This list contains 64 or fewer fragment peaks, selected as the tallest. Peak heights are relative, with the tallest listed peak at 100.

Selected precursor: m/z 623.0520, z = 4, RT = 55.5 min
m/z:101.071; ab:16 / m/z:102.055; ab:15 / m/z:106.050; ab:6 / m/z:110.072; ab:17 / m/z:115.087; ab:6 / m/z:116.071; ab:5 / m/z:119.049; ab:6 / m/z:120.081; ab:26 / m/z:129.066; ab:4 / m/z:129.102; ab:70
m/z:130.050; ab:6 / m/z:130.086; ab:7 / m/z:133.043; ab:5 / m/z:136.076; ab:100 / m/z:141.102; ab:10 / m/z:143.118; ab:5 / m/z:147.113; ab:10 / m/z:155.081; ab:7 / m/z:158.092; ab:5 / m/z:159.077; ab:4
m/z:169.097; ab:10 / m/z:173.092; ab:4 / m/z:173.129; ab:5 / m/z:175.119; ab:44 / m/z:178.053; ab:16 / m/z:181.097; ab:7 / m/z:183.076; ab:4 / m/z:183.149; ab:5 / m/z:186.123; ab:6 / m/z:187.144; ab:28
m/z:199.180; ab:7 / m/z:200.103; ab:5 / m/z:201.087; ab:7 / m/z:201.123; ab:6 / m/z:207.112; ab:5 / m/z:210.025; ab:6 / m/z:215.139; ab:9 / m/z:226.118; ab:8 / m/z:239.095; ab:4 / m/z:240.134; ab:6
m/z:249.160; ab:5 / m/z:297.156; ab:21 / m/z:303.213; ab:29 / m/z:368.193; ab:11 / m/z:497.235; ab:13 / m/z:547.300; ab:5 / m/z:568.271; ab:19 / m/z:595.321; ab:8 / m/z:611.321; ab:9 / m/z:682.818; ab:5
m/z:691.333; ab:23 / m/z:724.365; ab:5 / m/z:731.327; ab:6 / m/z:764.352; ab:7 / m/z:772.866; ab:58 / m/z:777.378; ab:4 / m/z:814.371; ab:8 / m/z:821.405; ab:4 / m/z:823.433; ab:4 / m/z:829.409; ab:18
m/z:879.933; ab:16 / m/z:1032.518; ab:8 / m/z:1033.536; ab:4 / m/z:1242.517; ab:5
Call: PAQAEAYTIYC(cam)QNRVEYEKR (0.99)
Mass error: -0.6 ppm
Bonds covered: 15 of 19
Source protein: SUMO-conjugating enzyme UBC9 (UBE2I, P63279)
Residues: 128-147
Organism: Homo sapiens
Measured neutral mass: 2488.179 Da
Annotation: {"101.071": "immonium Q", "102.055": "immonium E", "133.043": "immonium C(cam)", "136.076": "immonium Y", "141.102": "a2", "158.092": "y1-NH3", "169.097": "b2", "173.092": "internal AE-CO", "175.119": "y1", "183.076": "internal AE-H2O", "187.144": "internal TI-CO", "200.103": "internal AQ", "201.087": "internal AE", "215.139": "internal TI", "297.156": "b3", "303.213": "y2", "368.193": "b4", "497.235": "b5", "568.271": "b6", "595.321": "y4", "611.321": "y9++", "682.818": "y10-NH3++", "691.333": "y10++", "724.365": "y5", "731.327": "b7", "764.352": "y11-NH3++", "772.866": "y11++", "814.371": "b8-H2O", "823.433": "y6", "829.409": "y12++", "879.933": "y13++"}

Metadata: Organism(s): Homo sapiens. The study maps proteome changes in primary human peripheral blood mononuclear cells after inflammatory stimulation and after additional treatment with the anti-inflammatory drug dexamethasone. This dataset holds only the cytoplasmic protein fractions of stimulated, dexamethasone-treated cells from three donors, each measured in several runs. Sample conditions: material: peripheral blood mononuclear cells; treatment: inflammatory stimulation plus dexamethasone; extract: cytoplasmic proteins. MS2 fragmentation method: HCD.